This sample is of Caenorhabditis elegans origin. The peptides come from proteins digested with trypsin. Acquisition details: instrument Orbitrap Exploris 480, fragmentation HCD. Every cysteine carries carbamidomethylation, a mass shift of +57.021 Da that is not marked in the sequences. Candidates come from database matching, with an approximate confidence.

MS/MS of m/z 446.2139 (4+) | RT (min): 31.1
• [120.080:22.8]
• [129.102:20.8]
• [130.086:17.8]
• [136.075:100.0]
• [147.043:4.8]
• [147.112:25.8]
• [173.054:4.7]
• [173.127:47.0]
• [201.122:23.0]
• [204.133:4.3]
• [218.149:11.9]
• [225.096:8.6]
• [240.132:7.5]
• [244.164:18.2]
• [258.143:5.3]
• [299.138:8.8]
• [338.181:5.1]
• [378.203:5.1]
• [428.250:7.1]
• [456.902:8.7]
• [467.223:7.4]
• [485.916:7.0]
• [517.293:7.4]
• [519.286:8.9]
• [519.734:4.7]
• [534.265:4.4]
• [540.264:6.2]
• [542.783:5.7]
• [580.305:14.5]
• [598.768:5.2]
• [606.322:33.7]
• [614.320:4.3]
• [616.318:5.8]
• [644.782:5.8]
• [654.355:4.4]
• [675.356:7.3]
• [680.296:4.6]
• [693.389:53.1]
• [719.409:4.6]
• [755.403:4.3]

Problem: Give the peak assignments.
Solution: 147.112 y1 +K | 517.293 y5 | 654.355 y6 +H | 755.403 y7 +T | 378.203 y7^2 | 542.783 y10^2 +SLE | 616.318 y11^2 +F | 456.902 y12^3 +H | 485.916 y13^3 +S | 540.264 y14^3 +Y | 129.102 y1-18 | 130.086 y1-17 | 428.250 y4-18 | 534.265 y10-17^2 | 299.138 a2 | 173.127 int(SL-28) | 201.122 int(SL) | 225.096 int(SH) | 120.080 immonium F | 136.075 immonium Y

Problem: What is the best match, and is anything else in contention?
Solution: YYSHFSLETHADAIK - probable, 90%

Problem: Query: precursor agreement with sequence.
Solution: theoretical_mz=446.2178; error=-8.7 ppm.